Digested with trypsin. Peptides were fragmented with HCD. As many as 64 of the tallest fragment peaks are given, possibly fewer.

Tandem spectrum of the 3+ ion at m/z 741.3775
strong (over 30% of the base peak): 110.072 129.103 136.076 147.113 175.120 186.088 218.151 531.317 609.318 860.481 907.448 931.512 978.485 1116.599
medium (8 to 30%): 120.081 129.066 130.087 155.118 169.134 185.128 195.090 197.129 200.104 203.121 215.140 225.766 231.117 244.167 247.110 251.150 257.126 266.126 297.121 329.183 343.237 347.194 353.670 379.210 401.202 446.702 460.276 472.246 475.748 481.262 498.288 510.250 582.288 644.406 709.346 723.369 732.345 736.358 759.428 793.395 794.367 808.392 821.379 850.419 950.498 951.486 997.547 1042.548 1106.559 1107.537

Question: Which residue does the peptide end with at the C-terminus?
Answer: Lysine, K.

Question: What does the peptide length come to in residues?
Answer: 22 residues long.

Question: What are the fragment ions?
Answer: y1 +K at 147.113 | y2 +A at 218.151 | y3 +Q(deam) at 347.194 | y4 +I at 460.276 | y5 +A at 531.317 | y6 +I at 644.406 | y7 +D at 759.428 | y8 +T at 860.481 | y9 +A at 931.512 | y11 +GQ at 1116.599 | b2 +VM at 231.117 | b4 +IH at 481.262 | b5 +Q at 609.318 | b7 +PS at 793.395 | b8 +G at 850.419 | b9 +G at 907.448 | b10 +A at 978.485 | b11 +Q at 1106.559 | b12²⁺ +G at 582.288 | y1-H2O at 129.103 | y1-NH3 at 130.087 | y3-H2O at 329.183 | y10-NH3 at 1042.548 | a2 at 203.121 | internal GA at 129.066 | internal IA at 185.128 | internal QG at 186.088 | internal AQ at 200.104 | internal IH at 251.150 | internal GAQ at 257.126 | internal HQ at 266.126 | internal IHQ at 379.210 | internal ATDI at 401.202 | internal MIHQ at 510.250 | immonium H at 110.072

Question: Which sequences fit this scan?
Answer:
- VMIHQPSGGAQGQATDIAIQ(deam)AK: 0.99